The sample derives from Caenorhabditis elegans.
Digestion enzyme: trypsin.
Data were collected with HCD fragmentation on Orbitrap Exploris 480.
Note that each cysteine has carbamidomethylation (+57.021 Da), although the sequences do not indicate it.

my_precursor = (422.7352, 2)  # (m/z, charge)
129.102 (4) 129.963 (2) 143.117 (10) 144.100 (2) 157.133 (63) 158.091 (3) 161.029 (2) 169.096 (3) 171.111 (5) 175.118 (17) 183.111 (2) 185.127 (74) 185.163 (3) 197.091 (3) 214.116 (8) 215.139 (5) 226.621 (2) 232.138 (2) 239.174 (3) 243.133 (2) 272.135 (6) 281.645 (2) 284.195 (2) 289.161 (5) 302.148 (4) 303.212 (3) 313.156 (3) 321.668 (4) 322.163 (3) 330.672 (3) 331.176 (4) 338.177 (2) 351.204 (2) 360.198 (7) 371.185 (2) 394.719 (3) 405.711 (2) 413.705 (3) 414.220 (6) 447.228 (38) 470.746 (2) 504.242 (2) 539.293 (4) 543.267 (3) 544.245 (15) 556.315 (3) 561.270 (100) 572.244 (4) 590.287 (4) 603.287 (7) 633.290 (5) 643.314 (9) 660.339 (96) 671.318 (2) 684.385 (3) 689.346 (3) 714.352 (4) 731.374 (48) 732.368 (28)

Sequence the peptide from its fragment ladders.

Precursor: m/z 422.7352; charge: 2+; neutral mass: 843.456 Da.

y ions in order from the C-terminus, measured from water plus a proton (19.018):
y1 175.118: +156.100 = R
y2 289.161: +114.043 = N
y3 360.198: +71.037 = A
y4 447.228: +87.030 = S
y5 561.270: +114.042 = N
y6 660.339: +99.069 = V
y7 731.374: +71.035 = A
Delta (MH+ - last y): 113.09 = L/I

The b ions, taken from the N-terminus, build up from a proton (1.007):
b2 185.127: +184.120 = maybe A + L/I; order not shown
b3 284.195: +99.068 = V

The peptide LAVNSANR is the match, with a theoretical mass of 843.456 Da. The ladders do not distinguish L from I.

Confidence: 99%
Annotated peaks: {"175.118": "y1", "289.161": "y2", "360.198": "y3", "447.228": "y4", "561.270": "y5", "660.339": "y6", "330.672": "y6²⁺", "731.374": "y7", "185.127": "b2", "284.195": "b3", "158.091": "y1-NH3", "272.135": "y2-NH3", "544.245": "y5-NH3", "643.314": "y6-NH3", "321.668": "y6-H2O²⁺", "322.163": "y6-NH3²⁺", "714.352": "y7-NH3", "157.133": "a2", "414.220": "prec-NH3²⁺", "143.117": "int. AV-CO", "171.111": "int. AV", "214.116": "int. VN"}